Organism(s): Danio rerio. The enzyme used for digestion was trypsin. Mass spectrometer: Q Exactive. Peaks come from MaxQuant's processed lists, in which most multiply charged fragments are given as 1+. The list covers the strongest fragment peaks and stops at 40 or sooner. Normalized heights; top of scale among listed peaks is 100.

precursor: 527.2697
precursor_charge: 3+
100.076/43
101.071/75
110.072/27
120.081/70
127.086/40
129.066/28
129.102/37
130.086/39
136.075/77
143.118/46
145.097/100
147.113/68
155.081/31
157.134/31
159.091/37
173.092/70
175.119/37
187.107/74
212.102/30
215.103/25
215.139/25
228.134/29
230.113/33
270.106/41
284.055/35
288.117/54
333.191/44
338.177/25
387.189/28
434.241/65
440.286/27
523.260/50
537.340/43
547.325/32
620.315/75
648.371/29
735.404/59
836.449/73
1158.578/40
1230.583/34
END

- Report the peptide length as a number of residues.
  Number of residues: 14.

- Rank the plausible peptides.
    ATDVQTQTSTLTWK 99%

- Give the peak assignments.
  * 147.113 = y1+
* 333.191 = y2+
* 434.241 = y3+
* 547.325 = y4+
* 648.371 = y5+
* 735.404 = y6+
* 836.449 = y7+
* 173.092 = b2+
* 288.117 = b3+
* 387.189 = b4+
* 129.102 = y1-H2O+
* 130.086 = y1-NH3+
* 155.081 = b2-H2O+
* 270.106 = b3-H2O+
* 1230.583 = b12-NH3+
* 145.097 = a2+
* 187.107 = internal DV-CO
* 212.102 = internal QT-H2O
* 215.103 = internal DV
* 215.139 = internal TL
* 228.134 = internal VQ
* 230.113 = internal QT
* 101.071 = Imm-Q
* 159.091 = Imm-W

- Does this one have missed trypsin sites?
  No site was missed.

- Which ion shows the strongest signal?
  Assignment for m/z 145.097: a2+, i.e. the first 2 residues (AT), charge 1+, minus CO.